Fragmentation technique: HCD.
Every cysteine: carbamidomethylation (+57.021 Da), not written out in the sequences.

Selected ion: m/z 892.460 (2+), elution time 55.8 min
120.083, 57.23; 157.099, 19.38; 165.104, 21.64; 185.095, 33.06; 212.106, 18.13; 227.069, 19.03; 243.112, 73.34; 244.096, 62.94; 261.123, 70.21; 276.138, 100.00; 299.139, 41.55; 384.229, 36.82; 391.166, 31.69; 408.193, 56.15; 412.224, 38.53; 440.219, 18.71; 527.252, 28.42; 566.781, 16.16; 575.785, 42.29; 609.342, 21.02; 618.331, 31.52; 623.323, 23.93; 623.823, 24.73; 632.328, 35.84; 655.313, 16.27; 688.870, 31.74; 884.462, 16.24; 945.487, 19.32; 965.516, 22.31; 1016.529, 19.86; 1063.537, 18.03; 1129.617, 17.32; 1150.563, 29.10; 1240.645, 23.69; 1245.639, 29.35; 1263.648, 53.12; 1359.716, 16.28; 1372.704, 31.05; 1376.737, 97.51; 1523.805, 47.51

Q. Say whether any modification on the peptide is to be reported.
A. Modifications to report: none.

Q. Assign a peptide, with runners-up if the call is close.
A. SPNIDQLASHSLLFQN
Est. probability: 99%
Runners-up: none found

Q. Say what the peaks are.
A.
261.12 → y2
408.19 → y3
945.49 → y8
1016.53 → y9
1129.62 → y10
1372.70 → y12
185.10 → b2
299.14 → b3
412.22 → b4
527.25 → b5
655.31 → b6
1063.54 → b10
1150.56 → b11
575.79 → b11²⁺
1263.65 → b12
632.33 → b12²⁺
1376.74 → b13
688.87 → b13²⁺
1523.81 → b14
243.11 → y2-H2O
244.10 → y2-NH3
391.17 → y3-NH3
1240.65 → y11-NH3
566.78 → b11-H2O²⁺
1245.64 → b12-H2O
623.32 → b12-H2O²⁺
1359.72 → b13-NH3
157.10 → a2
384.23 → a4
212.11 → int(PN)
276.14 → int(FQ)
440.22 → int(PNID)
120.08 → Imm-F
623.82 → b12-H2O²⁺ M+1

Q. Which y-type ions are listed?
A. y2, y3, y8, y9, y10 and y12.

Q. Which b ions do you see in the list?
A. b2, b3, b4, b5, b6, b10, b11, b12, b13 and b14.

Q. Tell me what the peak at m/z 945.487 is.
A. The peak at m/z 945.487 is assigned to y8, which represents the last 8 residues (SHSLLFQN), charge 1+.